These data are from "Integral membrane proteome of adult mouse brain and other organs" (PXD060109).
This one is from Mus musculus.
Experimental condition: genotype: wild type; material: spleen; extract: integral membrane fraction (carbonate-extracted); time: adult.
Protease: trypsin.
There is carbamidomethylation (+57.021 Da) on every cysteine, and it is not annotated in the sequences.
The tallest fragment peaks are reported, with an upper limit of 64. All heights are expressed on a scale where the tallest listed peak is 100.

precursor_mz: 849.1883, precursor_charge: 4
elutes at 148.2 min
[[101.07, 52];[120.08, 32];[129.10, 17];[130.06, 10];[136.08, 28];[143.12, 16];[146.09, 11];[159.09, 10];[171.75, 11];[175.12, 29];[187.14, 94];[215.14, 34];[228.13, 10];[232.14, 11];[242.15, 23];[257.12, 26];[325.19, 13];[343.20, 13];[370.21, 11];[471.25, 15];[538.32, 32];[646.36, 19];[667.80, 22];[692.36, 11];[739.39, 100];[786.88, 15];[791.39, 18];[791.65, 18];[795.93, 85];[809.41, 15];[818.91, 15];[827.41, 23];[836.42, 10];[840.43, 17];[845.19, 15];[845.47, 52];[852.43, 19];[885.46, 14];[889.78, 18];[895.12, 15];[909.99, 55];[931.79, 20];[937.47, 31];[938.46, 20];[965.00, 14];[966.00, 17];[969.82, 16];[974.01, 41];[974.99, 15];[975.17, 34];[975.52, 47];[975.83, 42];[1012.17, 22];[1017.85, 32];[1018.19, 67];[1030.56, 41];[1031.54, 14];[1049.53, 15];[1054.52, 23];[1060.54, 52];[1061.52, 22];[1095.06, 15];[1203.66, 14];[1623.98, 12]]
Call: TLQQLQQQSQELQEVLGETDRFLSQVLGR and a sodium ion in place of a proton (+21.982 Da), position not fixed by the fragments
Match confidence: highly likely, 90%
From protein: V-type proton ATPase subunit a (Tcirg1, Q91W06)
Neutral mass: 3392.724 Da
Annotation: {"immonium Q": 101.07, "immonium F": 120.08, "y1": 175.12, "a2": 187.14, "b2": 215.14, "int. QV": 228.13, "y2": 232.14, "int. LQ": 242.15, "int. QQ": 257.12, "b3-18": 325.19, "b3": 343.20, "int. LQQ": 370.21, "b4": 471.25, "y9^2": 538.32, "y11^2": 646.36, "y13^2": 739.39, "y14^2": 795.93, "y21^3": 809.41, "y15^2": 845.47, "y16^2": 909.99, "y24^3": 937.47, "y17-18^2": 965.00, "y17^2": 974.01, "y25^3": 975.17, "y26^3": 1017.85, "y26^3 13C": 1018.19, "y18^2": 1030.56, "y27^3": 1060.54}